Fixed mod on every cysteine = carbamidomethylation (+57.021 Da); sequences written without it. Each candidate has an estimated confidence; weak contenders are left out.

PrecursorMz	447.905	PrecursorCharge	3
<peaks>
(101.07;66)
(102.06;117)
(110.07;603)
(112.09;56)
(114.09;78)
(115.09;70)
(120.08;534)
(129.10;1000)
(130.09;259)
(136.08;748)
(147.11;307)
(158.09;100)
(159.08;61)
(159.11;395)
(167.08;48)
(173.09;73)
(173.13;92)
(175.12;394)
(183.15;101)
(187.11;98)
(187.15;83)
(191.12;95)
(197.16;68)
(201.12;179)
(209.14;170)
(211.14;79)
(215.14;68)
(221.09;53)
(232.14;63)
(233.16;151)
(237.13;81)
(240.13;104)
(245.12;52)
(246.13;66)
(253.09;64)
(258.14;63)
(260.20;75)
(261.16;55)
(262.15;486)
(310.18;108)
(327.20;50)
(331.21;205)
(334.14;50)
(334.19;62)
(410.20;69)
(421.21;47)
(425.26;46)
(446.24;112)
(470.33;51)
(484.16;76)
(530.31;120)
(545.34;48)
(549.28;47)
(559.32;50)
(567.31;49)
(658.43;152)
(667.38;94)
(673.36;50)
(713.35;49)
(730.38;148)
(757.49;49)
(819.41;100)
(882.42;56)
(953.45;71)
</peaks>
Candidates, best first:
1. KLFADAEKEYK (99%)
PTMs: none | Chemical formula: C62H96N14O19 | Calculated mass: 1340.6976 Da | Intensity explained: 36% | Bond coverage: 5 of 10 | Protein: Vesicular-fusion protein SEC18 (NCU03387, Q1K5G2) | Position in protein: 410-420 | Organism: Neurospora crassa | Stretches of unproven order: K1-F3, D5-E7, K8-E9
Marked peaks: immonium E = 102.06 | immonium F = 120.08 | y(1)-18 = 129.10 | y(1)-17 = 130.09 | immonium Y = 136.08 | y(1) = 147.11 | y(2) = 310.18 | y(3)-18 = 421.21 | y(4) = 567.31 | y(7) = 882.42 | y(8) = 953.45

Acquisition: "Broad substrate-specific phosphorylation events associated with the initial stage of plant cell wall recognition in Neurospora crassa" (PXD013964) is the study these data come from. The sample comes from Neurospora crassa. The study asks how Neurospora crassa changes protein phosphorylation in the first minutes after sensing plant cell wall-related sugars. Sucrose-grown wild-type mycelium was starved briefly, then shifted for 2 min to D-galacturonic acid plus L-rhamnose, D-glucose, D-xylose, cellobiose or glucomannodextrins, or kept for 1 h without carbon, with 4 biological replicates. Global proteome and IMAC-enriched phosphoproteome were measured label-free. Conditions of this sample: strain: FGSC 2489; genotype: wild type; medium: Vogel's salts, pre-grown on 2% sucrose; treatment: D-galacturonic acid + L-rhamnose; dose: 1 mM each; time: 2 minute. Digested with trypsin. Data were collected on Q Exactive.